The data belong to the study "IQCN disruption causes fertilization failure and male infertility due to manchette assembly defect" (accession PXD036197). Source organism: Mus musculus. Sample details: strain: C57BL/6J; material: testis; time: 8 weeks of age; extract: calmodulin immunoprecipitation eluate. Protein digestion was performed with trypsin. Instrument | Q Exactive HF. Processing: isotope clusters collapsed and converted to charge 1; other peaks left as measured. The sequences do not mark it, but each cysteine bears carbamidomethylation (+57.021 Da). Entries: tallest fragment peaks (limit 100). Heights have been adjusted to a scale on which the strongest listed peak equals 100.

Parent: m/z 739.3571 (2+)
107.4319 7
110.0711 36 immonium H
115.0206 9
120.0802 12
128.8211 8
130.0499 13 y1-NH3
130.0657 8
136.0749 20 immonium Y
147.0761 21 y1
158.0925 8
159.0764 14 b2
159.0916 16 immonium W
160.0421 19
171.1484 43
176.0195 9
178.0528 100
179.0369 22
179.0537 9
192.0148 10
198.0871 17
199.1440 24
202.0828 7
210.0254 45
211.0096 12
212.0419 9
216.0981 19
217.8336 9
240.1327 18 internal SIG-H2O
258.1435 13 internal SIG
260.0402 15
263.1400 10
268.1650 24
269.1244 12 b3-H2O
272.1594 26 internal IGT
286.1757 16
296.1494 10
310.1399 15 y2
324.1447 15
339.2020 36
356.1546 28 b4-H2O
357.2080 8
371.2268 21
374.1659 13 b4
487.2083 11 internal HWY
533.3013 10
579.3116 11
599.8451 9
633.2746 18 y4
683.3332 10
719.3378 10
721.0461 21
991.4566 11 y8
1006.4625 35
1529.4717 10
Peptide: ASQSIGTSIHWYQ
Estimated probability: 0.99
Also possible: nothing close
Molecular formula: C66H96N18O21
Matched intensity: 30%
Cleavages seen: 6 of 12
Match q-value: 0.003
Organism: Mus musculus
Measured neutral mass: 1476.700 Da
Termini: one end was not made by the enzyme
Order not fixed by the main ion series: A1-S2, Q3-S4, G6-I9, H10-W11